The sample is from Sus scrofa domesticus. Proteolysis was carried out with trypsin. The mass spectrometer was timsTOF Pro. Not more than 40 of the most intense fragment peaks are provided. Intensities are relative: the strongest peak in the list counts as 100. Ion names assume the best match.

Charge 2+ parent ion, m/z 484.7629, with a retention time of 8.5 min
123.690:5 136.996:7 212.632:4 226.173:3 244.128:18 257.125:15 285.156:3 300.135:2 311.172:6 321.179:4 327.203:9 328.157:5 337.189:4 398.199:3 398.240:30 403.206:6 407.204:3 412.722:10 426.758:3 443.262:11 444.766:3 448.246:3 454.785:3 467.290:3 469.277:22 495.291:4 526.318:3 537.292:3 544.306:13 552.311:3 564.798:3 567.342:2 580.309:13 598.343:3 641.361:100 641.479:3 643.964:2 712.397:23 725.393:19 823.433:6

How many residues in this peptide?
10 residues.

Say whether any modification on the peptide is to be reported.
No, none.

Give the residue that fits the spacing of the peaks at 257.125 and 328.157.
The gap equals 71.032 and corresponds to alanine (A), which has a residue mass of 71.037.

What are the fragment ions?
{"y2 +PQ": 244.13, "y4 +KA": 443.26, "y5 +T": 544.31, "y6 +P": 641.36, "y6 2+": 321.18, "y7 +A": 712.40, "b3 +GAQ": 257.13, "b4 +A": 328.16, "b8": 725.39, "y8-NH3": 823.43, "b5-H2O": 407.20, "b9-NH3 2+": 403.21, "int(PTK)": 327.20, "int(APTK)": 398.24, "int(PTKAP)": 495.29}

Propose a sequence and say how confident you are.
GAQAPTKAPQ
Probability: 0.99
Other candidates: -

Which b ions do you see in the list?
b3, b4 and b8.